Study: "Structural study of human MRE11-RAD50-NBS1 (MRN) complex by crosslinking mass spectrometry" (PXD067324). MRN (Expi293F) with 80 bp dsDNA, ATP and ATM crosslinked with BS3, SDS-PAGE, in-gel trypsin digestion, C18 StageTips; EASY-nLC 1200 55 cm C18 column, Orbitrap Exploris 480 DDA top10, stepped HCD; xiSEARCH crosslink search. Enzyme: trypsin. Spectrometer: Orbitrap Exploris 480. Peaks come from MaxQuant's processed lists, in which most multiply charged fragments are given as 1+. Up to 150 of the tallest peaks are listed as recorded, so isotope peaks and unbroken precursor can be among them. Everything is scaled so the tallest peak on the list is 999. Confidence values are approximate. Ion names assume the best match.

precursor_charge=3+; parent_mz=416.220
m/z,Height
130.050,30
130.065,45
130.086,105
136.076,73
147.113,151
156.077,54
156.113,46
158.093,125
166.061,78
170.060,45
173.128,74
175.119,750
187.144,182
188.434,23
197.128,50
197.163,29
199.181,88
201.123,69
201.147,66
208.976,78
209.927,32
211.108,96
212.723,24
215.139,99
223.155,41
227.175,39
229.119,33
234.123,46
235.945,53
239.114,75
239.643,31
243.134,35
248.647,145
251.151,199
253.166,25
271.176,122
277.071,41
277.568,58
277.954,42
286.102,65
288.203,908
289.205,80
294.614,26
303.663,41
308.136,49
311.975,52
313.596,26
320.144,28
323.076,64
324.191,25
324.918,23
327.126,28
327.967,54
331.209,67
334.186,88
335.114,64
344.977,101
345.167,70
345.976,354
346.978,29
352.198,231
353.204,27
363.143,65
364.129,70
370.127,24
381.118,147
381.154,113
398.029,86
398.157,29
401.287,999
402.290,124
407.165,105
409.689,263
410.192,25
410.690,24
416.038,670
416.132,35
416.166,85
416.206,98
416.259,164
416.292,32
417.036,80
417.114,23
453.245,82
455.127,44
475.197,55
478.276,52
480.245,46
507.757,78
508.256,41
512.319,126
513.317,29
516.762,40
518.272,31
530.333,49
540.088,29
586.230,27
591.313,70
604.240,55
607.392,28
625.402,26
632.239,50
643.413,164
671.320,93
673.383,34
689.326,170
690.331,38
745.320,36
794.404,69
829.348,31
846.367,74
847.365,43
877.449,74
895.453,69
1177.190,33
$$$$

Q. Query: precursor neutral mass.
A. That works out to 1245.638 Da: (m/z − 1.00728) × 3.

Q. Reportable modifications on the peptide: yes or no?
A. Yes, the peptide bears trioxidation on C5.

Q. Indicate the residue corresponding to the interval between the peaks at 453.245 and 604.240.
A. The distance between the peaks is 150.995, which fits the residue mass of cysteine (C) with trioxidation, 150.994.

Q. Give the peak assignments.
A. 175.119: y1 +R | 288.203: y2 +L | 401.287: y3 +L | 201.147: y3(2+) | 530.333: y4 +E | 643.413: y5 +L | 794.404: y6 +C[Trioxidation] | 895.453: y7 +T | 516.762: y8(2+) +H | 215.139: b2 +TL | 352.198: b3 +H | 453.245: b4 +T | 604.240: b5 +C[Trioxidation] | 846.367: b7 +LE | 158.093: y1-NH3 | 271.176: y2-NH3 | 512.319: y4-H2O | 625.402: y5-H2O | 877.449: y7-H2O | 507.757: y8-H2O(2+) | 197.128: b2-H2O | 334.186: b3-H2O | 586.230: b5-H2O | 187.144: a2 | 199.181: int(LL-CO) | 223.155: int(LH-CO) | 227.175: int(LL) | 239.114: int(HT) | 243.134: int(LE) | 251.151: int(LH) | 289.205: y2+i | 353.204: b3+i | 402.290: y3+i | 508.256: y8-H2O(2+)+i | 847.365: b7+i

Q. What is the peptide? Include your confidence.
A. TLHTC[Trioxidation]LELLR (prob. 0.90)